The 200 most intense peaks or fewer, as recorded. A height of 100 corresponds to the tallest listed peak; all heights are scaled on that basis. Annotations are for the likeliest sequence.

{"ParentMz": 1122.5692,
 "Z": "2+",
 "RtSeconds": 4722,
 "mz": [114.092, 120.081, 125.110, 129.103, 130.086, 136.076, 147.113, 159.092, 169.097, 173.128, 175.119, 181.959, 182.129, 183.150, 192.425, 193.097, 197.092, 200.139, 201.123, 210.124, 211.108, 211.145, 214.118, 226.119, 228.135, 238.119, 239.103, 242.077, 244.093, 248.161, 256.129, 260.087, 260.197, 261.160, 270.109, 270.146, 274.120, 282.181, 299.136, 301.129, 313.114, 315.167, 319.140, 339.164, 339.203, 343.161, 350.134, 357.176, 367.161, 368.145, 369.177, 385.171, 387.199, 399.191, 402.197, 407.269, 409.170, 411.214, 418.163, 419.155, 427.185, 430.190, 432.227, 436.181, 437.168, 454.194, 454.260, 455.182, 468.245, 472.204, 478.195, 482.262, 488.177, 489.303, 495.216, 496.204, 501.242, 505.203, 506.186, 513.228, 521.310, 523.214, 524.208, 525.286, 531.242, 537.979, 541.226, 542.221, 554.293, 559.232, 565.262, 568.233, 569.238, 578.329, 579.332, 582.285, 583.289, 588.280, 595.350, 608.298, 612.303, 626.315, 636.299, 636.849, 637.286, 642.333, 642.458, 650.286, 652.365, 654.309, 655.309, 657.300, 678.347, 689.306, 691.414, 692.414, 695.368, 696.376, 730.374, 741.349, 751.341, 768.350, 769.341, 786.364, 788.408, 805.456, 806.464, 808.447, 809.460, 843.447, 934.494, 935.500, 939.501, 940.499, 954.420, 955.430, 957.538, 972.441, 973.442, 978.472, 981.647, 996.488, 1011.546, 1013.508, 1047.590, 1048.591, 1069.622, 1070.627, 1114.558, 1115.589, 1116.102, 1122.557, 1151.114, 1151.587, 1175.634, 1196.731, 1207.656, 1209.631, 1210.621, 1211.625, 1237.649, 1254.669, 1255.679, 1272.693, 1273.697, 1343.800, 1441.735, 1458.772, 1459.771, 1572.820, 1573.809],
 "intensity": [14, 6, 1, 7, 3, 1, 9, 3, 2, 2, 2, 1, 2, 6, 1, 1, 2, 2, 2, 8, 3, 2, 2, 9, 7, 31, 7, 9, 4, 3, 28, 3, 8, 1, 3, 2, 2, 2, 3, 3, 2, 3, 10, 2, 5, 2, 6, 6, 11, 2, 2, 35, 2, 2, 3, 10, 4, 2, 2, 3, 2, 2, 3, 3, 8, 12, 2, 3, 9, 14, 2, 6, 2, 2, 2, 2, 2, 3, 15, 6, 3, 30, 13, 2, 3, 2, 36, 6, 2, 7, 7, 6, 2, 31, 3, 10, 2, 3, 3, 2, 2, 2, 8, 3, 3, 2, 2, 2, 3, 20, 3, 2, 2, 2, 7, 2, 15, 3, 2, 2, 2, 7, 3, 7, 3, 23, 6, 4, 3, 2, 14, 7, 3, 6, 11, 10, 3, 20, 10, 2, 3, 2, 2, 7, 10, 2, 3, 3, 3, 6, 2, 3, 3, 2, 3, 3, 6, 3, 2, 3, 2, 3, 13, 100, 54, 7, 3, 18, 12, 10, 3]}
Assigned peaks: 147.113 y1 | 260.197 y2 | 407.269 y3 | 521.310 y4 | 578.329 y5 | 691.414 y6 | 805.456 y7 | 934.494 y8 | 1047.590 y9 | 1175.634 y10 | 1272.693 y11 | 636.849 y11^2 | 1458.772 y12 | 1572.820 y13 | 843.447 y14^2 | 256.129 b2 | 385.171 b3 | 472.204 b4 | 559.232 b5 | 786.364 b7 | 972.441 b8 | 129.103 y1-H2O | 130.086 y1-NH3 | 1255.679 y11-NH3 | 1441.735 y12-NH3 | 238.119 b2-H2O | 239.103 b2-NH3 | 367.161 b3-H2O | 368.145 b3-NH3 | 454.194 b4-H2O | 455.182 b4-NH3 | 541.226 b5-H2O | 654.309 b6-H2O | 768.350 b7-H2O | 769.341 b7-NH3 | 114.092 a1 | 228.135 a2 | 357.176 a3 | 531.242 a5 | 173.128 int SL-CO | 201.123 int SL | 226.119 int PQ | 244.093 int NE | 261.160 int FI | 301.129 int NW | 315.167 int SLN | 319.140 int GNF | 339.203 int PQL | 402.197 int SSLN | 432.227 int IGNF | 468.245 int PQLE | 501.242 int SLNW | 582.285 int PQLEN | 695.368 int PQLENI | 120.081 immonium F | 159.092 immonium W | 579.332 y5 13C | 583.289 int PQLEN 13C | 655.309 b6-H2O 13C | 692.414 y6 13C | 696.376 int PQLENI 13C | 806.464 y7 13C | 935.500 y8 13C | 973.442 b8 13C | 1048.591 y9 13C | 1273.697 y11 13C | 1459.771 y12 13C
Match: (+42.01)-VNESSLNWPQLENIGNFIK (75%); something unlisted (25%)
Precursor neutral mass: 2243.124 Da

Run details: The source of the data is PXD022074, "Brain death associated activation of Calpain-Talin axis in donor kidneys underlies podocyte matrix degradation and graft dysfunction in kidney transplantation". The sample originates from Homo sapiens. The sample: run type: fraction series; material: kidney cortex biopsy, pooled; fraction: gel slice 16. Digestion: trypsin. Acquisition was done on Q Exactive HF.